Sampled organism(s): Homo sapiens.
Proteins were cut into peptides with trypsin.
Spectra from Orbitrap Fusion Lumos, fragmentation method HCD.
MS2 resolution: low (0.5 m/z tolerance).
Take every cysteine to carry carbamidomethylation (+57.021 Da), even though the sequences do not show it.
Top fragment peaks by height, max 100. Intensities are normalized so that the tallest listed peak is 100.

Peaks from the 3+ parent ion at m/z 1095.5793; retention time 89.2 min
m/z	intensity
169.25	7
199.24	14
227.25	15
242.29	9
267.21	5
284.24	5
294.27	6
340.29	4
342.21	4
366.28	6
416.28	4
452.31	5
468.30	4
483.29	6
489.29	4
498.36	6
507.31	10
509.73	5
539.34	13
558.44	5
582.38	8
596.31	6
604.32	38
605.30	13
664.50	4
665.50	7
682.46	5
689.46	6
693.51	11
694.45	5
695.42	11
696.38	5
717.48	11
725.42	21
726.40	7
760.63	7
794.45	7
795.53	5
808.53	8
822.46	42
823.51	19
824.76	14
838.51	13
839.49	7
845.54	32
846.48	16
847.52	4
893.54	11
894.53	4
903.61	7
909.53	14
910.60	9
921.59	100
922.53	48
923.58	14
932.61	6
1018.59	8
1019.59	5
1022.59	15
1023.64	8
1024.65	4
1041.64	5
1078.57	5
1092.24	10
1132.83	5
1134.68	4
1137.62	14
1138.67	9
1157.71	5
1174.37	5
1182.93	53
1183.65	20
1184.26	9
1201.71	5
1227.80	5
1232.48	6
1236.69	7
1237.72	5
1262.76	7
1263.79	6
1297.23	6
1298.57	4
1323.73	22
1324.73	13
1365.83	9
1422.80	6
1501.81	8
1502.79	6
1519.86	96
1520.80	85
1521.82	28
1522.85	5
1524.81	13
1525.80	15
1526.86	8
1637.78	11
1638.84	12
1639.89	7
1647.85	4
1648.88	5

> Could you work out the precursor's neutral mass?
Subtract 1.00728 from the m/z and multiply the result by 3: 3283.716 Da.

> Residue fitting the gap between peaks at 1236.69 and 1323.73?
The gap is 87.04, which matches serine (S), residue mass 87.03.

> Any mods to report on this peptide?
No reportable modification.

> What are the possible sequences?
LILSEHEVPPFFDLKPVSVDLALGESGTFK, probability 0.90

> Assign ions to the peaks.
199.24: a2 | 227.25: b2 | 294.27: y2 | 340.29: b3 | 452.31: y4 | 539.34: y5 | 558.44: b10²⁺ | 693.51: b6 | 694.45: b6+i | 725.42: y7 | 726.40: y7+i | 760.63: y15²⁺ | 794.45: a7 | 822.46: b7 | 823.51: b7+i | 824.76: y16²⁺ | 838.51: y8 | 839.49: y8+i | 893.54: a8 | 903.61: b8-H2O | 909.53: y9 | 910.60: y9+i | 921.59: b8 | 922.53: b8+i | 1018.59: b9 | 1019.59: b9+i | 1022.59: y10 | 1023.64: y10+i | 1137.62: y11 | 1138.67: y11+i | 1182.93: y22²⁺ | 1236.69: y12 | 1237.72: y12+i | 1262.76: b11 | 1263.79: b11+i | 1323.73: y13 | 1324.73: y13+i | 1422.80: y14 | 1501.81: y15-H2O | 1519.86: y15 | 1520.80: y15+i | 1524.81: b13 | 1525.80: b13+i | 1637.78: b14 | 1638.84: b14+i | 1647.85: y16 | 1648.88: y16+i

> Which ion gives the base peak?
The m/z 921.59 peak is b8, meaning the first 8 residues (LILSEHEV), charge 1+.

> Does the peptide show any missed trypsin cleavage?
No missed cleavages.

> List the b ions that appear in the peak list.
b2, b3, b6, b7, b8, b9, b10, b11, b13 and b14.